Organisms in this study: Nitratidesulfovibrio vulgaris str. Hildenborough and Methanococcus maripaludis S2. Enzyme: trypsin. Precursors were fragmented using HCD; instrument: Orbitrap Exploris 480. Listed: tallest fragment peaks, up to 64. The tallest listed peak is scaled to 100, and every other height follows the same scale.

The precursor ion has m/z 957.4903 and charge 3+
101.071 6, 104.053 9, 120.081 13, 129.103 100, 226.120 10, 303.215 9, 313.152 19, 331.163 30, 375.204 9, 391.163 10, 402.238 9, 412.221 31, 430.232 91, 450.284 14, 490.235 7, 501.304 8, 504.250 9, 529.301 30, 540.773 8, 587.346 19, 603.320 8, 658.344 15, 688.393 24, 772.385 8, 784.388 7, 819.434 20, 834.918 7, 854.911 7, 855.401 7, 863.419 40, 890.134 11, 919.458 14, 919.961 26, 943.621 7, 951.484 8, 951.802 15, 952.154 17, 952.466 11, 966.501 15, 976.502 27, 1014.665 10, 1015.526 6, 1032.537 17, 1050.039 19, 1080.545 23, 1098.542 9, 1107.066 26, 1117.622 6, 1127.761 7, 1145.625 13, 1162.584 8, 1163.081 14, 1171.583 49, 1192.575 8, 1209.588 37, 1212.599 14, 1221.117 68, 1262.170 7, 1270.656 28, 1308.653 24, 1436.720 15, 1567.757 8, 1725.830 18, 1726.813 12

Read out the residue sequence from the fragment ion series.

The neutral mass of the precursor (m/z 957.4903, 3+) is 2869.449 Da.

In the y series, reading runs from the C-terminus and begins at water plus a proton (19.018):
y2 303.215: +284.197 = maybe K + R; order not shown
y3 450.284: +147.069 = F
y4 587.346: +137.062 = H
y5 688.393: +101.047 = T
y6 819.434: +131.041 = M
y7 966.501: +147.067 = F
y8 1080.545: +114.044 = N
y9 1209.588: +129.043 = E
y10 1308.653: +99.065 = V
y11 1436.720: +128.067 = Q
y12 1567.757: +131.037 = M
y14 1725.830: +158.073 = maybe A + S, or G + T; order not shown
The gap from the last y ion to the whole peptide (MH+) is 1144.63, which corresponds to a gap, left open

b series, N-terminal end first, starting from the mass of a proton (1.007):
b 331.163: +330.156 = a gap, left open
b 430.232: +99.069 = V
b 529.301: +99.069 = V
b 658.344: +129.043 = E
b 772.385: +114.041 = N
b 919.458: +147.073 = F
b 1032.537: +113.079 = L/I
b 1145.625: +113.088 = L/I

Partial sequence: (330.156 Da)VVENFLL(158.073 Da)MQVENFMTHF(284.197 Da). Leu and Ile weigh the same, so both are written L.

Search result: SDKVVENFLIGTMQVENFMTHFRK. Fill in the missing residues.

SDK accounts for the 330.156 gap (calc. 330.154).
GT accounts for the 158.073 gap (calc. 158.069).
RK accounts for the 284.197 gap (calc. 284.196).
Total: 2869.426 Da calculated, 2869.449 Da from the precursor.

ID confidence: 99%
Fragment assignments: y2 = 303.215; y3 = 450.284; y4 = 587.346; y5 = 688.393; y6 = 819.434; y7 = 966.501; y8 = 1080.545; y8++ = 540.773; y9 = 1209.588; y10 = 1308.653; y11 = 1436.720; y12 = 1567.757; y12++ = 784.388; y14 = 1725.830; y14++ = 863.419; y15++ = 919.961; y16++ = 976.502; y17++ = 1050.039; y18++ = 1107.066; y19++ = 1171.583; y20++ = 1221.117; y21++ = 1270.656; y22+++ = 890.134; b3 = 331.163; b4 = 430.232; b5 = 529.301; b6 = 658.344; b7 = 772.385; b8 = 919.458; b9 = 1032.537; b10 = 1145.625; y1-H2O = 129.103; y14-NH3++ = 854.911; y18-NH3++ = 1098.542; y19-H2O++ = 1162.584; y20-NH3++ = 1212.599; b3-H2O = 313.152; b4-H2O = 412.221; a4 = 402.238; a5 = 501.304; prec-H2O+++ = 951.484; NFL internal = 375.204; ENF internal = 391.163; VENF internal = 490.235; ENFL internal = 504.250; imm(Q) = 101.071; imm(M) = 104.053; imm(F) = 120.081; y19-H2O++ 13C = 1163.081